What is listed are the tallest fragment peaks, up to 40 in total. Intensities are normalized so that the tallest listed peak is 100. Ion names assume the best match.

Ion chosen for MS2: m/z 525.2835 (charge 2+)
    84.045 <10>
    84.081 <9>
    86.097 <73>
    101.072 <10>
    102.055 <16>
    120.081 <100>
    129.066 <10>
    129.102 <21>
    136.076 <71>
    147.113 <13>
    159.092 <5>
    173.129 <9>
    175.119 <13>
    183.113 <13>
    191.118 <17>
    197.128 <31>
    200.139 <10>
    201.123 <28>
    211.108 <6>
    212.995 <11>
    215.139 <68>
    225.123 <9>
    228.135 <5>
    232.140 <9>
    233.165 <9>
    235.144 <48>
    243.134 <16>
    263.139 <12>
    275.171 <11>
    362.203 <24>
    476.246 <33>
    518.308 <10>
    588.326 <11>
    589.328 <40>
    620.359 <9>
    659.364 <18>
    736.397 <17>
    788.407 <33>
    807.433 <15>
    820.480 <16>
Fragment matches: 147.113: y1+ | 275.171: y3+ | 362.203: y4+ | 476.246: y5+ | 589.328: y6+ | 736.397: y7+ | 807.433: y8+ | 243.134: b2+ | 129.102: y1-H2O+ | 200.139: y2-H2O+ | 201.123: y2-NH3+ | 225.123: b2-H2O+ | 102.055: a1+ | 215.139: a2+ | 101.072: int(GA-CO) | 129.066: int(GA) | 228.135: int(LN) | 84.045: imm(E-H2O) | 84.081: imm(K-NH3) | 86.097: imm(L/I) | 120.081: imm(F)
Best candidate: ELAFLNSGAK (almost certain)
Calculated monoisotopic mass: 1048.5553 Da
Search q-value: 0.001
Source protein: DNA gyrase subunit B (gyrB, N0AYI5)

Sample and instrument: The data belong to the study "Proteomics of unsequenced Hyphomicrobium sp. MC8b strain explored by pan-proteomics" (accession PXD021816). Species: Hyphomicrobium sp. MC8b. Sample details: strain: MC8b; material: cells; medium: mineral minimal medium; time: exponential phase; genome: PRJEB40967. Enzymatic digestion was performed using trypsin. Analysis was carried out on Q Exactive HF.